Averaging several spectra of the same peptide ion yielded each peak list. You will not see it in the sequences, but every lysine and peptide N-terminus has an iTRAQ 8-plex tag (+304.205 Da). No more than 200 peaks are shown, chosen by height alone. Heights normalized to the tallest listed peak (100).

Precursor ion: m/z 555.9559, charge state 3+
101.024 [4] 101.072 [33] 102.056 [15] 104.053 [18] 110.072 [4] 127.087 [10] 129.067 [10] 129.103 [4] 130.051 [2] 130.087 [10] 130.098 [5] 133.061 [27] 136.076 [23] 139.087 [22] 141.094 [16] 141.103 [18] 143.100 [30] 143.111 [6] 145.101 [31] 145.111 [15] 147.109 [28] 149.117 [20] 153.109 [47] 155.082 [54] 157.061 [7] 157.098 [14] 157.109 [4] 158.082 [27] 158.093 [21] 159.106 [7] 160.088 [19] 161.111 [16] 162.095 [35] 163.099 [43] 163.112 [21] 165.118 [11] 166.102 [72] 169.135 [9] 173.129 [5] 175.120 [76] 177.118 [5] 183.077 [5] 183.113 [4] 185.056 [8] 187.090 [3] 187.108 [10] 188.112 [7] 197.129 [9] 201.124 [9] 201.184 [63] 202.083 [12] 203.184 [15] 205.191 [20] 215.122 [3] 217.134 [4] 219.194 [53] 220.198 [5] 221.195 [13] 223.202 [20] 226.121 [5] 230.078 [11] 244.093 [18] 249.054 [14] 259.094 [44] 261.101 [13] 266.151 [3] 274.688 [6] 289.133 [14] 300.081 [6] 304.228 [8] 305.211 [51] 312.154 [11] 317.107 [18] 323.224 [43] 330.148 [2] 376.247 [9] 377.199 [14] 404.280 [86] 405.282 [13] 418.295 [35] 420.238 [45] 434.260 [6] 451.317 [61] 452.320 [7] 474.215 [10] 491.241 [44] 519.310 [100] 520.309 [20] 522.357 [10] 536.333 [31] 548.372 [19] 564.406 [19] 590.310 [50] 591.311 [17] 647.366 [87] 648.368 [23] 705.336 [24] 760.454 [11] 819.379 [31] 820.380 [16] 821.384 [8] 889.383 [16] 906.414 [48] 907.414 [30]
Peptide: VDQLSNDVNAMR
Assignment confidence: 99%
Chemical formula: C61[13C]7H116N21[15N]O24S | Protein: Major outer membrane lipoprotein Lpp (lpp, P69776) | Position in protein: 41-52 | Residues the ladder does not order: A10-M11
Interpreted peaks:
mz,ion
175.120,y1
377.199,y3
491.241,y4
590.310,y5
705.336,y6
819.379,y7
906.414,y8
404.280,b1
519.310,b2
647.366,b3
760.454,b4
157.109,y1-H2O
158.093,y1-NH3
289.133,y2-NH3
474.215,y4-NH3
889.383,y8-NH3
317.107,SND internal
101.072,imm(Q)
104.053,imm(M)
305.211,intact tag
405.282,b1+i
520.309,b2+i
591.311,y5+i
648.368,b3+i
820.380,y7+i
821.384,y7+2i
907.414,y8+i

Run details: The sample was taken from Escherichia coli. Ion dissociation was performed by HCD.